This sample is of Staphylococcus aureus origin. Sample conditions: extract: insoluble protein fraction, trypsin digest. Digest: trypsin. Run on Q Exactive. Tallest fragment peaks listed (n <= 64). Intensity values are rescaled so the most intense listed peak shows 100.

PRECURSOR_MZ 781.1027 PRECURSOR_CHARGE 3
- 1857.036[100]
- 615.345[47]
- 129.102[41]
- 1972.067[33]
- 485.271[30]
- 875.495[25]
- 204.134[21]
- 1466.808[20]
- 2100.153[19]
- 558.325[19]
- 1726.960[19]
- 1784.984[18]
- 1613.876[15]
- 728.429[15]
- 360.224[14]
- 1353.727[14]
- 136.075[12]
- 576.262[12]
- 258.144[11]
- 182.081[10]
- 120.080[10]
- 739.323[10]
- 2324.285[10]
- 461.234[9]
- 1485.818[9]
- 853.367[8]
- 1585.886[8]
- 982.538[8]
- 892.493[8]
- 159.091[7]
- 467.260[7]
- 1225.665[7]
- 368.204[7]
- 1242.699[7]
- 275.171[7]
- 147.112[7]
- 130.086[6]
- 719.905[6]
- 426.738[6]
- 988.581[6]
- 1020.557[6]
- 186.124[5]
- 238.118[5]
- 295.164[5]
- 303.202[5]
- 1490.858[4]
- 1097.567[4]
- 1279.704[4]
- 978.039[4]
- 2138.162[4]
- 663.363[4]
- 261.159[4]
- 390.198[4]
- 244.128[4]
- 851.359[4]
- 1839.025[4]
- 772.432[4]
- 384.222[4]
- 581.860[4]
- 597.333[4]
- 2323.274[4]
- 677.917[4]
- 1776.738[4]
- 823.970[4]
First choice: AGIKDPNRPIGSFLFLGPTGVGK
Est. probability: 99%
Other possibilities: n/a
Molecular formula: C108H173N29O29 | Theoretical neutral mass: 2340.2954 Da | Error: -3.9 ppm | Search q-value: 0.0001 | Measured neutral mass: 2340.286 Da | Residues the ladder does not order: A1-I3, P6-R8, P9-I10, G11-F13, P18-T19
Assignments:
imm. F	120.080
y1-H2O	129.102
y1-NH3	130.086
y1	147.112
y2-H2O	186.124
y2	204.134
internal KD	244.128
internal IGS	258.144
internal FL	261.159
y3	303.202
y4	360.224
internal PNR	368.204
b8(2+)	426.738
b5-H2O	467.260
b5	485.271
y6	558.325
y7-H2O	597.333
y7	615.345
y8	728.429
y9	875.495
b17(2+)	892.493
b19-H2O(2+)	982.538
y10	988.581
y13	1279.704
b13	1353.727
b14	1466.808
a15	1585.886
b15	1613.876
b16	1726.960
y18-H2O	1839.025
y18	1857.036
y19	1972.067
y20	2100.153
b21	2138.162